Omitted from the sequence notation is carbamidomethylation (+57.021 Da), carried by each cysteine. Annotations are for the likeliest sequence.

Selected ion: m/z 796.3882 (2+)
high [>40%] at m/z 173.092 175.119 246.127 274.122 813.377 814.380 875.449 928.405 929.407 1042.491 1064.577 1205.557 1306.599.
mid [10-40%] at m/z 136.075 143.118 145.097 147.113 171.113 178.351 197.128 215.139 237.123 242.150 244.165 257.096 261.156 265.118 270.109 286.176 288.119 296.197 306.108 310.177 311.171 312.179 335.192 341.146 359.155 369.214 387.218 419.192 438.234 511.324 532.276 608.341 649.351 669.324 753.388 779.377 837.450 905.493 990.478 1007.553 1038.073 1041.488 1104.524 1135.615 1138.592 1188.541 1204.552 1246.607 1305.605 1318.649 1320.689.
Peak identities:
147.113 y1
335.192 y3
649.351 y6
875.449 y8
438.234 y8^2+
990.478 y9
1104.524 y10
1205.557 y11
1318.649 y12
274.122 b2
814.380 b7
1188.541 y11-NH3
246.127 a2
341.146 int PEN
Rank 1: LCLTNDPENSLSTK [99%]
Molecular formula: C65H110N18O26S; Calculated mass: 1590.7559 Da; Matched intensity: 31%; Bonds covered: 9 of 13; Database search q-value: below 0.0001; Order not shown by the fragments: L1-C2, N9-L11, S12-T13
Probably co-isolated: TALTYIDGSGNWHR, 2+, precursor 795.89. Ions: b2 173.092, y1 175.119, b3 286.176, y2 312.179, y5 669.324, y7 813.377, y8 928.405, y9 1041.488, y10 1204.552, y11 1305.605

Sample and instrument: Species sampled: Arabidopsis thaliana. The sample: material: whole seedlings; time: 11 days old. The protein sample was treated with trypsin for digestion. How were the spectra acquired? On Orbitrap Fusion Lumos, using HCD.